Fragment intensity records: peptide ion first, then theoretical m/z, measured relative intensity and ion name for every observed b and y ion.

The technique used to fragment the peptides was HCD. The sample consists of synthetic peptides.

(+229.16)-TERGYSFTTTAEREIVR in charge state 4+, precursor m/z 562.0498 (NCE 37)
175.119 999 y1
274.187 120 y2
308.684 260 b3^2
331.218 110 b1
336.711 440 y5^2
387.271 290 y3
401.233 30 y6^2
418.727 70 b5^2
436.751 80 y7^2
441.574 20 y11^3
460.260 190 b2
462.243 270 b6^2
487.275 120 y8^2
516.314 370 y4
535.777 350 b7^2
537.799 270 y9^2
577.295 430 b13^3
586.301 280 b8^2
588.323 599 y10^2
595.980 170 y15^3
620.309 450 b14^3
636.825 250 b9^2
638.994 40 y16^3
658.004 350 b15^3
661.857 400 y11^2
687.349 230 b10^2
691.027 370 b16^3
705.373 460 y12^2
722.867 110 b11^2
786.904 100 y13^2
787.388 190 b12^2
815.415 190 y14^2
872.495 20 y7

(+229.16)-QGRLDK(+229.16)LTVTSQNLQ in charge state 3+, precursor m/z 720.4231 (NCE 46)
147.076 999 y1
260.160 176 y2
286.179 88 b3^2
358.229 209 b1
400.235 472 b5^2
415.250 77 b2
571.351 143 b3
578.864 176 b6^2
635.406 165 b7^2
684.435 44 b4
685.930 318 b8^2
735.464 165 b9^2
785.988 154 b10^2
799.462 505 b5
829.504 99 b11^2
893.533 44 b12^2
950.554 33 b13^2

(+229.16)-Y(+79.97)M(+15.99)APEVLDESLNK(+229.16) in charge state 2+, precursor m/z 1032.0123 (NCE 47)
376.276 400 y1
473.200 999 b1
490.319 320 y2
603.403 120 y3
620.235 120 b2
690.435 150 y4
691.272 60 b3
819.477 120 y5
917.368 20 b5
934.504 70 y6
1047.588 40 y7
1146.657 20 y8
1372.752 30 y10

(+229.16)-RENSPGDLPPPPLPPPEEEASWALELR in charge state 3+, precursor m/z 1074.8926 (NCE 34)
175.119 100 y1
288.203 150 y2
386.271 30 b1
417.246 20 y3
493.249 609 b7^2
515.314 20 b2
530.330 30 y4
549.791 260 b8^2
598.317 819 b9^2
601.367 70 y5
629.357 30 b3
646.843 549 b10^2
695.370 280 b11^2
715.352 110 y12^2
743.896 90 b12^2
763.878 729 y13^2
787.446 80 y6
800.438 100 b13^2
812.404 380 y14^2
848.965 20 b14^2
870.463 30 b6
874.478 110 y7
945.515 150 y8
965.999 120 y17^2
985.490 999 b7
1014.525 50 y18^2
1063.052 60 y19^2
1075.060 130 b18^2
1098.574 350 b8
1195.627 120 b9
1203.600 160 y10
1205.618 20 y22^2
1292.680 40 b10
1332.643 70 y11
1429.696 400 y12
1486.785 20 b12
1526.749 400 y13
1599.869 220 b13
1623.801 539 y14
1736.885 30 y15
1833.938 110 y16
1930.991 70 y17

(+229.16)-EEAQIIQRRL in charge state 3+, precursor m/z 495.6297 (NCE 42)
132.102 60 y1
222.656 20 y3^2
286.685 50 y4^2
288.203 120 y2
343.227 50 y5^2
359.213 340 b1
444.304 30 y3
488.255 999 b2
499.317 140 y8^2
559.292 939 b3
563.838 90 y9^2
572.363 70 y4
685.447 70 y5
687.351 819 b4
800.435 130 b5
913.519 30 b6

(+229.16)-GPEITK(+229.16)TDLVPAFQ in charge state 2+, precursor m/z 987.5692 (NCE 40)
147.076 90 y1
287.192 70 b1
294.145 120 y2
365.182 10 y3
462.235 50 y4
513.287 110 b3
593.366 20 b7^2
626.371 60 b4
650.879 999 b8^2
707.421 150 b9^2
727.419 30 b5
756.956 70 b10^2
1084.677 10 b6
1300.751 90 b8
1413.835 20 b9

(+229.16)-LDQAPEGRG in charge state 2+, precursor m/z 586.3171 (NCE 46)
232.140 140 y2
289.162 579 y3
343.254 210 b1
418.204 30 y4
458.281 999 b2
515.257 250 y5
586.340 869 b3
657.377 519 b4
714.353 739 y7
754.430 30 b5
829.380 130 y8
883.472 50 b6
940.494 40 b7

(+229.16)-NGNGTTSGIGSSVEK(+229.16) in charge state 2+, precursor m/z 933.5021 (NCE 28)
344.213 400 b1
376.276 939 y1
401.235 150 b2
505.318 430 y2
515.278 310 b3
604.387 150 y3
673.347 230 b5
691.419 290 y4
761.899 130 y14^2
774.394 270 b6
778.451 180 y5
835.472 999 y6
861.426 310 b7
948.556 90 y7
1005.578 350 y8
1031.532 569 b9
1088.553 150 b10
1092.610 320 y9
1175.585 190 b11
1193.657 240 y10
1351.727 160 y12
1361.686 170 b13
1490.728 320 b14
1522.791 150 y14

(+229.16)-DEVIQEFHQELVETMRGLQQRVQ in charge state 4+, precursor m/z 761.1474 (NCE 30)
573.308 250 b3
608.833 250 y10^2
614.314 500 b8^2
651.343 500 y16^3
678.343 250 b9^2
686.392 250 b4
700.365 500 y17^3
742.865 250 b10^2
743.380 250 y18^3
779.430 250 y13^2
843.951 749 y14^2
907.981 999 y15^2
943.493 500 b6
976.510 500 y16^2
1090.562 250 b7

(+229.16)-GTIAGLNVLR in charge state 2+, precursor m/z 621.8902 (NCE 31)
175.119 699 y1
287.192 160 b1
288.203 60 y2
388.239 190 b2
501.323 290 b3
572.361 240 b4
629.382 549 b5
671.420 220 y6
742.466 729 b6
855.541 380 y8
856.509 999 b7
955.577 809 b8
956.589 430 y9
1068.661 579 b9

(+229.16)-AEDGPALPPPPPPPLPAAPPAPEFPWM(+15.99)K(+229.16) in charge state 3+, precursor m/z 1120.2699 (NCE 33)
301.207 20 b1
376.276 50 y1
430.250 20 b2
545.277 140 b3
590.307 30 y7^2
602.298 60 b4
674.352 20 y9^2
699.351 10 b5
722.878 699 y10^2
758.397 30 y11^2
770.388 350 b6
806.443 130 y4
842.442 40 y13^2
883.472 999 b7
953.512 50 y5
980.525 130 b8
996.037 70 y16^2
1044.563 160 y17^2
1077.578 40 b9
1093.089 120 y18^2
1141.616 170 y19^2
1174.631 50 b10
1179.607 90 y7
1190.142 20 y20^2
1271.683 20 b11
1347.697 50 y9
1444.750 180 y10
1683.877 20 y13

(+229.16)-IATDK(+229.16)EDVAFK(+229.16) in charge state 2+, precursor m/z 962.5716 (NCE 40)
343.254 689 b1
376.276 999 y1
414.291 360 b2
515.339 150 b3
523.344 609 y2
594.381 390 y3
616.350 410 b7^2
630.366 749 b4
647.892 230 y7^2
693.450 629 y4
701.403 150 b9^2
791.448 140 y10^2
808.477 190 y5
987.624 130 b5
1231.693 599 b7

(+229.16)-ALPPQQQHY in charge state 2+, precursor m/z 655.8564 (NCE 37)
182.081 30 y1
301.207 320 b1
319.140 400 y2
414.291 999 b2
447.199 20 y3
511.344 150 b3
565.319 40 b8^2
575.257 20 y4
736.456 380 b5
800.369 70 y6
864.514 250 b6
897.421 240 y7
992.573 230 b7
1010.505 20 y8